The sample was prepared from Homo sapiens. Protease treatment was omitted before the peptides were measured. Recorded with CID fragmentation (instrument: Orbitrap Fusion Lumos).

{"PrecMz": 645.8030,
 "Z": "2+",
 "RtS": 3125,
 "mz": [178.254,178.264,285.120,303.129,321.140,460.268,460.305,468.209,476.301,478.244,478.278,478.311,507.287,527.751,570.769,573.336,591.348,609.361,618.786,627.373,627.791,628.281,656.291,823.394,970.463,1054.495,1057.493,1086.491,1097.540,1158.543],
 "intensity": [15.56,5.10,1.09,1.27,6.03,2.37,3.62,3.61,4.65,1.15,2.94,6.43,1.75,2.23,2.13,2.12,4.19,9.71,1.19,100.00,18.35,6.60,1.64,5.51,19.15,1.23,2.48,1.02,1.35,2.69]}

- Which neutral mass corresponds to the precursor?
  First m/z − 1.00728, then × 2: 1289.591 Da.

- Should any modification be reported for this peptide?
  Yes, report acetylation on the N-terminus.

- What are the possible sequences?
  (+42.01)-SFTTRSTFSTN (prob. 0.99)

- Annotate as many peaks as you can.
  303.129 y3-H2O
321.140 y3
468.209 y4
570.769 b10-H2O++
656.291 y6
823.394 b7
970.463 b8
1057.493 b9
1158.543 b10

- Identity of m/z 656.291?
  For m/z 656.291, the assignment is y6: the last 6 residues (STFSTN), charge 1+.

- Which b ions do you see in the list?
  b7, b8, b9 and b10.